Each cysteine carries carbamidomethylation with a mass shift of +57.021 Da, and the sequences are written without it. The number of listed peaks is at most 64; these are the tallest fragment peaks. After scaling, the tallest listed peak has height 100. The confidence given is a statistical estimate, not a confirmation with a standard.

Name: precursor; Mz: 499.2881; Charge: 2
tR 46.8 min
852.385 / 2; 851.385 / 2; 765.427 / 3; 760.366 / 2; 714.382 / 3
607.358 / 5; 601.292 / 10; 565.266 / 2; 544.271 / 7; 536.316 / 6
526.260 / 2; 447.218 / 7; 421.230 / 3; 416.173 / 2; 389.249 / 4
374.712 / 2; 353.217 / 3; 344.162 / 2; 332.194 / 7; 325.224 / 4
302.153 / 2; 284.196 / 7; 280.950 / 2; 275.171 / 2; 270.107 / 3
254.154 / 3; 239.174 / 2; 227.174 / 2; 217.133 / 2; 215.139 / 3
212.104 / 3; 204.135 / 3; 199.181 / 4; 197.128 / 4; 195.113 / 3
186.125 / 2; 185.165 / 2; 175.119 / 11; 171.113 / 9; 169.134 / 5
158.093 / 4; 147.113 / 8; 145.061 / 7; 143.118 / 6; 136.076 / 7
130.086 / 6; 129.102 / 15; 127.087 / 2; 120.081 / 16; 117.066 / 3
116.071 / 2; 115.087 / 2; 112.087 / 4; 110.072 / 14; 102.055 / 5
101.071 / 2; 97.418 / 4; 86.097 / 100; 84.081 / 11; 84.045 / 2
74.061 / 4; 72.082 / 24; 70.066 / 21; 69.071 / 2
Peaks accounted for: y1 147.113 | y2 204.135 | y3 275.171 | y4 332.194 | y5 447.218 | y6 544.271 | y7 601.292 | y8 714.382 | b2 171.113 | b3 284.196 | y1-H2O 129.102 | y1-NH3 130.086 | y2-H2O 186.125 | y6-H2O 526.260 | a2 143.118 | int. LI-CO 199.181 | int. LI 227.174 | int. GPS(fo) 270.107 | imm P 70.066 | imm K-NH3 84.081 | imm L/I 86.097
Candidate: IGLIGPS(fo)GAGK
P(correct): 0.90
Mods: formylation on S7
Calculated monoisotopic mass: 996.5604 Da
Precursor error: +1.3 ppm
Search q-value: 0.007
Observed mass: 996.562 Da

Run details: The protease used was trypsin. Spectra were recorded on Q Exactive using HCD fragmentation.